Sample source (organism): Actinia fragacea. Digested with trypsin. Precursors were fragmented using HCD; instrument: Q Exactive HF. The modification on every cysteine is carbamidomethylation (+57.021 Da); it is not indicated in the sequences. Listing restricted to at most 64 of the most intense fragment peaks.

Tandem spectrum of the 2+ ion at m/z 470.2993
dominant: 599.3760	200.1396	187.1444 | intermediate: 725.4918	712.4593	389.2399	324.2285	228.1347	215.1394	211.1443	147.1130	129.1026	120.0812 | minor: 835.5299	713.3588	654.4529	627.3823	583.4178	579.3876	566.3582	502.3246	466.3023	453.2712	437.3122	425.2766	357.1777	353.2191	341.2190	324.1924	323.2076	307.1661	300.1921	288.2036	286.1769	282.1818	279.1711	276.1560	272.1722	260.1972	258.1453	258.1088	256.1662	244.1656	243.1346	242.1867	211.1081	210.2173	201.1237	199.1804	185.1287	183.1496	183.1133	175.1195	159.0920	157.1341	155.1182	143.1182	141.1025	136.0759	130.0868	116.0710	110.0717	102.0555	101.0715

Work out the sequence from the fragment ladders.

The precursor has m/z 470.2993 and charge 2+, which gives a neutral mass of 938.584 Da.

The y-ion series, read from the C-terminus, with a start of 19.018 (water plus a proton):
y1 147.1130: +128.0952 = K
y2 276.1560: +129.0430 = E
y3 389.2399: +113.0839 = L/I
y4 502.3246: +113.0847 = L/I
y5 599.3760: +97.0514 = P
y6 712.4593: +113.0833 = L/I
Gap between the last y ion and the whole peptide (MH+): 227.13 = maybe A + R, or L/I + N, or Q + V; order not shown

b ions: N-terminus first, starting mass one proton (1.007):
b2 228.1347: +227.1274 = maybe A + R, or L/I + N, or Q + V; order not shown
b3 341.2190: +113.0843 = L/I

These singly charged ions give only part of the sequence: [227.1274 Da]LPLLEK. I and L are not distinguished.

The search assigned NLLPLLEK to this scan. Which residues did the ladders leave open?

Gap 227.1274 -> NL (227.127)
Peptide mass: 938.580 Da (calculated).

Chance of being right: 99%
Peaks accounted for:
* 102.0555 = imm. E
* 129.1026 = y_1-18
* 130.0868 = y_1-17
* 147.1130 = y_1
* 200.1396 = a_2
* 211.1081 = b_2-17
* 228.1347 = b_2
* 258.1453 = y_2-18
* 276.1560 = y_2
* 300.1921 = y_5^2
* 323.2076 = b_3-18
* 324.1924 = b_3-17
* 324.2285 = int. LLP
* 341.2190 = b_3
* 389.2399 = y_3
* 437.3122 = int. LLPL
* 453.2712 = int. PLLE
* 502.3246 = y_4
* 599.3760 = y_5
* 712.4593 = y_6